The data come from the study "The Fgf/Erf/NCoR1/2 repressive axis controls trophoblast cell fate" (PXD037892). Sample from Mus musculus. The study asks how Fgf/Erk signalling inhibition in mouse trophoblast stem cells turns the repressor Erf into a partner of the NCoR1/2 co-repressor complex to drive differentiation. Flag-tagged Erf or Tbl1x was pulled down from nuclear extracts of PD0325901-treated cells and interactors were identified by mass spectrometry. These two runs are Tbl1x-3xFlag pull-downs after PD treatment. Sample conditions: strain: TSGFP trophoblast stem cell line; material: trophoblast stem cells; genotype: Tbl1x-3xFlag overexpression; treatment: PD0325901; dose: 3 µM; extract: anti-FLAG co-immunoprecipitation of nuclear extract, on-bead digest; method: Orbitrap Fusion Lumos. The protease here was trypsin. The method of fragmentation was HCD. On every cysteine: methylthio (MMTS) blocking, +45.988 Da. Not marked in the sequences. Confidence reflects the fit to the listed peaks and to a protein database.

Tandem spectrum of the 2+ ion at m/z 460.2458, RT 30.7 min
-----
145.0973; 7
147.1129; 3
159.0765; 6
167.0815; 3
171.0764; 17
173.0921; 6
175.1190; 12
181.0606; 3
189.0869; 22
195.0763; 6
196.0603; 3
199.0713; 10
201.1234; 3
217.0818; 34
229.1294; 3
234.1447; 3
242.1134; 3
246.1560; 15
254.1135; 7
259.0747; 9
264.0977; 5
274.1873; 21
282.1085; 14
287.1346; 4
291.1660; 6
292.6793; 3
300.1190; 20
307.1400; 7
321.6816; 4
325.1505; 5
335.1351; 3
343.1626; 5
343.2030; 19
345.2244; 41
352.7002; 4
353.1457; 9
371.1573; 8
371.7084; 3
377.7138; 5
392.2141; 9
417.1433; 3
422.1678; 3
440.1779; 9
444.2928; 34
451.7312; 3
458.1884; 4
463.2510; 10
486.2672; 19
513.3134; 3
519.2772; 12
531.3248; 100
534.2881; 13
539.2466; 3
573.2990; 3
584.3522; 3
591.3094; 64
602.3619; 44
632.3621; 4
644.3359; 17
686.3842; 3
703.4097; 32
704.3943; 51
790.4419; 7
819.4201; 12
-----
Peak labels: 175.1190 is y1 +R, 246.1560 is y2 +A, 345.2244 is y3 +V, 444.2928 is y4 +V, 531.3248 is y5 +S, 602.3619 is y6 +A, 703.4097 is y7 +T, 790.4419 is y8 +S, 217.0818 is b2 +ES, 229.1294 is y2-NH3, 513.3134 is y5-H2O, 584.3522 is y6-H2O, 292.6793 is y6-H2O^2, 686.3842 is y7-NH3, 343.2030 is y7-H2O^2, 199.0713 is b2-H2O, 300.1190 is b3-H2O, 371.1573 is b4-H2O, 458.1884 is b5-H2O, 189.0869 is a2, 451.7312 is precursor-NH3^2, 145.0973 is internal TA-CO, 159.0765 is internal AS, 173.0921 is internal TA
Peptide: ESTASVVAR
Probability: 0.99
Modified residues: none; Chemical formula: C37H66N12O15; Monoisotopic mass: 918.4771 Da; Bonds covered: 8 of 8; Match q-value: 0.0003; Source protein: Telomere-associated protein RIF1 (Rif1, Q6PR54); Location: 1370-1378; Protein's organism: Mus musculus
Apparently also in the isolation window: TDLGAATGSK [z=2] - 147.1129 is y1, 234.1447 is y2, 291.1660 is y3, 392.2141 is y4, 463.2510 is y5, 534.2881 is y6, 591.3094 is y7, 704.3943 is y8, 819.4201 is y9